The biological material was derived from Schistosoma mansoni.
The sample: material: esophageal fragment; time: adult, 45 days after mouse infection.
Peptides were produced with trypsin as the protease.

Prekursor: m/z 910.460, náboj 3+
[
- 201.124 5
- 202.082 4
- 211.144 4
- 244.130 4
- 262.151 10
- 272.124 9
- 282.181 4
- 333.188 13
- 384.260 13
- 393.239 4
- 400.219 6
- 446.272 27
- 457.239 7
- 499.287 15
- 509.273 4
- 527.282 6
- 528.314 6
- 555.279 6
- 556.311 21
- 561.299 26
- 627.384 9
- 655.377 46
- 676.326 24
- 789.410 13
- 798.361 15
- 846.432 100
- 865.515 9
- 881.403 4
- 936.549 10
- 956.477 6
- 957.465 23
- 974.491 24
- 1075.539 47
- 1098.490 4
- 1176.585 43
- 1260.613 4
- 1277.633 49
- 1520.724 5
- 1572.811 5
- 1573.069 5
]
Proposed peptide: (cam)-VDKGVVPLAGTDNETTTQGLDDLASR
Assignment confidence: 0.75
Also possible: anything else - 0.25
Fragment assignments: 262.151 [y2] | 333.188 [y3] | 446.272 [y4] | 561.299 [y5] | 676.326 [y6] | 789.410 [y7] | 846.432 [y8] | 974.491 [y9] | 1075.539 [y10] | 1176.585 [y11] | 1277.633 [y12] | 1520.724 [y14] | 272.124 [b2] | 400.219 [b3] | 457.239 [b4] | 556.311 [b5] | 655.377 [b6] | 865.515 [b8] | 936.549 [b9] | 956.477 [y9-H2O] | 957.465 [y9-NH3] | 1260.613 [y12-NH3] | 244.130 [a2] | 528.314 [a5] | 627.384 [a6] | 211.144 [int. PL] | 282.181 [int. PLA] | 384.260 [int. KGVV] | 555.279 [int. PLAGTD]